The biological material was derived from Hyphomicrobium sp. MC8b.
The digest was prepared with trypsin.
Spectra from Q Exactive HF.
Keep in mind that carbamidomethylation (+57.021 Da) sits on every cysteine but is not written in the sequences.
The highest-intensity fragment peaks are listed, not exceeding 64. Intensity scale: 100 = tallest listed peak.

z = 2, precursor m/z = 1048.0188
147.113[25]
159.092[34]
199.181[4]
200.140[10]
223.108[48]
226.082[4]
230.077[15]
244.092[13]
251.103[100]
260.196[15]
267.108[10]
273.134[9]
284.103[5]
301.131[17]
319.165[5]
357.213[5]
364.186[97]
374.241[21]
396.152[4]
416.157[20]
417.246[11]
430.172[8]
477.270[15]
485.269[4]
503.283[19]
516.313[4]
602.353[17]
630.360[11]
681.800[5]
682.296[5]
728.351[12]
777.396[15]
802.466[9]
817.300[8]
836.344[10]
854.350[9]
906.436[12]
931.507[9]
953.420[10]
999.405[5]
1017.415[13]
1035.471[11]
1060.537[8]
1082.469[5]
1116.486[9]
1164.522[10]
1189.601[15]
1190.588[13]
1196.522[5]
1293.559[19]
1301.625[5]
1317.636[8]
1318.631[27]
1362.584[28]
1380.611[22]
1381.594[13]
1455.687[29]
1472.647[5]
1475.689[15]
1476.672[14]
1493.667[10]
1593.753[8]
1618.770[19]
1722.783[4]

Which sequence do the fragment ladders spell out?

Taking the precursor at m/z 1048.0188 with its charge of 2+, we get a neutral mass of 2094.023 Da.

Here is the y series, read from the C-terminus and starting from water plus a proton (19.018):
y1 147.113: +128.095 = K
y2 260.196: +113.083 = L/I
y3 374.241: +114.045 = N
y4 503.283: +129.042 = E
y5 602.353: +99.070 = V
y7 802.466: +200.113 = tentatively L/I + S, or T + V, order unknown
y8 931.507: +129.041 = E
y9 1060.537: +129.030 = E
y11 1318.631: +258.094 = possibly E + E
y12 1455.687: +137.056 = H
y13 1618.770: +163.083 = Y
From the final y ion to the full peptide (MH+): 476.26 = a stretch of undetermined residues

b series, N-terminal end first, starting from the mass of a proton (1.007):
b2 251.103: +250.096 = tentatively S + Y, order unknown
b3 364.186: +113.083 = L/I
b4 477.270: +113.084 = L/I
b6 777.396: +300.126 = tentatively H + Y, or N + W, order unknown
b7 906.436: +129.040 = E
b8 1035.471: +129.035 = E
b9 1164.522: +129.051 = E
b10 1293.559: +129.037 = E
b12 1493.667: +200.108 = tentatively L/I + S, or T + V, order unknown

The steps fix <gap 250.096>LLYHEEEE<gap 200.108>VENLK, where a mass stands for residues that they leave open. L stands for leucine or isoleucine, which have the same mass.

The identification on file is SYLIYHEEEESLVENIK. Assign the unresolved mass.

- SY: calculated 250.095, observed 250.096
- SL: calculated 200.116, observed 200.108
The whole peptide comes to 2094.016 Da, against 2094.023 measured.

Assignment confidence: 99%
Peaks accounted for:
y1 147.113
y2 260.196
y3 374.241
y4 503.283
y5 602.353
y7 802.466
y8 931.507
y9 1060.537
y10 1189.601
y11 1318.631
y12 1455.687
y12²⁺ 728.351
y13 1618.770
b2 251.103
b3 364.186
b4 477.270
b6 777.396
b7 906.436
b8 1035.471
b9 1164.522
b10 1293.559
b11 1380.611
b12 1493.667
y3-NH3 357.213
y4-H2O 485.269
y11-NH3 1301.625
b11-H2O 1362.584
b11-H2O²⁺ 681.800
b12-H2O 1475.689
a2 223.108
EN-H2O internal 226.082
EN internal 244.092
HE internal 267.108
YH-CO internal 273.134
YH internal 301.131
HEE internal 396.152
YHE internal 430.172
b11-H2O²⁺ iso1 682.296